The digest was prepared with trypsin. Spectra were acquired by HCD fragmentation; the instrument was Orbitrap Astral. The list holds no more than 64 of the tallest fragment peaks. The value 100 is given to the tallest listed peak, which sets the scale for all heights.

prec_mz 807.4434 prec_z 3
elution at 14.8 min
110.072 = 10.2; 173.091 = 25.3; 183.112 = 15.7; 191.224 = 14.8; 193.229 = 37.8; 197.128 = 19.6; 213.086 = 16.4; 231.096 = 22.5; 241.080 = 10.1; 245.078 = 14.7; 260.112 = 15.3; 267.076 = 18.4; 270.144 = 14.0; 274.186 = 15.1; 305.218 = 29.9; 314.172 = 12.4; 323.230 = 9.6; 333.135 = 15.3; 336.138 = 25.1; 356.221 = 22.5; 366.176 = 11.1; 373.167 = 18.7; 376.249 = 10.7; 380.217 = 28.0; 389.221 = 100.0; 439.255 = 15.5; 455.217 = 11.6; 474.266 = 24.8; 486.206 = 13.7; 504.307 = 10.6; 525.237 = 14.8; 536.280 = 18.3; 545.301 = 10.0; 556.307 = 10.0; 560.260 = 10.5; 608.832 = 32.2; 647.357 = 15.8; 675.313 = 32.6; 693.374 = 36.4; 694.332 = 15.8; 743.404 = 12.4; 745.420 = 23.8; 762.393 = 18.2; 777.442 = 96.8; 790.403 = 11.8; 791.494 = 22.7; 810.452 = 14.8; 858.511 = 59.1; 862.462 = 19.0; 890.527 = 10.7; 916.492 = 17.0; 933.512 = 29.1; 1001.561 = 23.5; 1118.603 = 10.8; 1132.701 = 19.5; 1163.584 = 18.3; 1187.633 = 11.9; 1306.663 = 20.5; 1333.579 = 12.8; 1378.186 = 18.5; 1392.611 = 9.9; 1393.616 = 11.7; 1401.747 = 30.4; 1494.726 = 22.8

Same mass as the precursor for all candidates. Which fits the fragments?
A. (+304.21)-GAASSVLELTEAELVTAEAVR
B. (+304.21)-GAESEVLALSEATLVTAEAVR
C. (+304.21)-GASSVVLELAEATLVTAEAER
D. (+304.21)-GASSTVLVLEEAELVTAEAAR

(+304.21)-GAASSVLELTEAELVTAEAVR, choice A. Matching b and y ions: 10 for A, 5 for B, 0 for C and 2 for D.

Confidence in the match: 98%
Fragment assignments: 274.186 = y2 | 314.172 = internal AEL | 356.221 = internal LEL | 474.266 = y4 | 504.307 = b3 | 545.301 = y5 | 745.420 = y7 | 777.442 = b6 | 858.511 = y8 | 890.527 = b7 | 1001.561 = b8-H2O | 1187.633 = y11 | 1401.747 = y13